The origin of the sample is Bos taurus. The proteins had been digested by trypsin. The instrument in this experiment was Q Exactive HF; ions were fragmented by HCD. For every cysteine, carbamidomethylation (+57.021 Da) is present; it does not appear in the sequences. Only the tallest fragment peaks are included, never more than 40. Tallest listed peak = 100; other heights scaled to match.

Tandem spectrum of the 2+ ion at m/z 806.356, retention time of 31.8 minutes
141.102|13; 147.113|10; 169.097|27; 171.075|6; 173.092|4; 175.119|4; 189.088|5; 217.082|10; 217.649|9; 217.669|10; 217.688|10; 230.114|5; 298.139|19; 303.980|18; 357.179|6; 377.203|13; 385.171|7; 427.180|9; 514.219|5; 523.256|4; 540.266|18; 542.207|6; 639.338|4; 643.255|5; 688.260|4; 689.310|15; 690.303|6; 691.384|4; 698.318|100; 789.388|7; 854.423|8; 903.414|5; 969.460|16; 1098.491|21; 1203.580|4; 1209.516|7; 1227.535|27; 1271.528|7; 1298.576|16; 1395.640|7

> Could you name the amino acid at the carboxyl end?
Lysine, symbol K.

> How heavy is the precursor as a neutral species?
Subtract 1.00728 from the m/z and multiply the result by 2: 1610.697 Da.

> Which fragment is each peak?
147.113 y1+, 377.203 y3+, 540.266 y4+, 639.338 y5+, 854.423 y7+, 969.460 y8+, 1098.491 y9+, 1227.535 y10+, 1298.576 y11+, 1395.640 y12+, 698.318 y12++, 217.082 b2+, 385.171 b4+, 514.219 b5+, 643.255 b6+, 1209.516 y10-H2O+, 689.310 y12-H2O++, 189.088 a2+, 357.179 a4+, 141.102 internal PA-CO, 169.097 internal PA, 298.139 internal PAE, 427.180 internal PAEE, 542.207 internal PAEED

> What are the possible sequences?
TDPAEEDTNVYTEK
Reliability: firm